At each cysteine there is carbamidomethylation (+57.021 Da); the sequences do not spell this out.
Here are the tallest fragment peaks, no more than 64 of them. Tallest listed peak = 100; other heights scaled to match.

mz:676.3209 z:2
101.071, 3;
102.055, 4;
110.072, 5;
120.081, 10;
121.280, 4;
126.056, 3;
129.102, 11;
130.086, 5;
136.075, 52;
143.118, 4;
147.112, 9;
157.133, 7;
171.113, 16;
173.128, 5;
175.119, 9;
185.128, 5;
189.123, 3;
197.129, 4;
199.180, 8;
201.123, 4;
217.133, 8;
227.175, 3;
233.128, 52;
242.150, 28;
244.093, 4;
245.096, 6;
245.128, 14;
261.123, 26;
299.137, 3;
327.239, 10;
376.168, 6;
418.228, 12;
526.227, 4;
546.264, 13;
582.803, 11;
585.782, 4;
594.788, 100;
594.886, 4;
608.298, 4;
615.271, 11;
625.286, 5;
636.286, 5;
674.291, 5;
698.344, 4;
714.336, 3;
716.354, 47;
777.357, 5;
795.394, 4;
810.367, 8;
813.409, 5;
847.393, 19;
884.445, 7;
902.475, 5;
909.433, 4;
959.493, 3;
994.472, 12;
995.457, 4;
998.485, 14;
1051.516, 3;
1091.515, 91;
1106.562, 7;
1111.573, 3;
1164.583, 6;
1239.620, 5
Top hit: YPPFMPSNPSSK
Posterior probability: 99%
Modified residues: none | Elemental formula: C62H90N14O18S | Monoisotopic mass: 1350.6278 Da | Explained intensity: 66% | Taxon: Marchantia polymorpha | Residues whose order the peaks leave open: P6-N8, P9-S11
Assigned peaks: 120.081 (F immonium), 129.102 (y_1-H2O), 130.086 (y_1-NH3), 136.075 (Y immonium), 147.112 (y_1), 217.133 (int PF-CO), 233.128 (a_2), 245.128 (int PF), 261.123 (b_2), 299.137 (int PSN), 376.168 (int PFM), 418.228 (y_4), 546.264 (y_10^2+), 585.782 (y_11-H2O^2+), 594.788 (y_11^2+), 636.286 (b_5), 674.291 (int PFMPSN), 698.344 (y_7-H2O), 716.354 (y_7), 847.393 (y_8), 994.472 (y_9), 1091.515 (y_10)

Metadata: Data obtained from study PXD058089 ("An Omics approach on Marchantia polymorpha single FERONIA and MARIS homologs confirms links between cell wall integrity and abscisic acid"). Organism: Marchantia polymorpha. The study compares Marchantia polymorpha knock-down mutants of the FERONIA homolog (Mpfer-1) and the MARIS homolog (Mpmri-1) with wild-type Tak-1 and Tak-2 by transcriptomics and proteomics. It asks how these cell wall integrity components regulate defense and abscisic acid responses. Sample conditions: run type: fraction series; material: thallus with rhizoids; pooled conditions: Tak-1, Tak-2, Mpfer-1, Mpmri-1; extract: strong cation exchange fractionation; fraction: SCX fraction 7. Proteolytic enzyme: trypsin. The instrument in this experiment was Q Exactive Plus; ions were fragmented by HCD.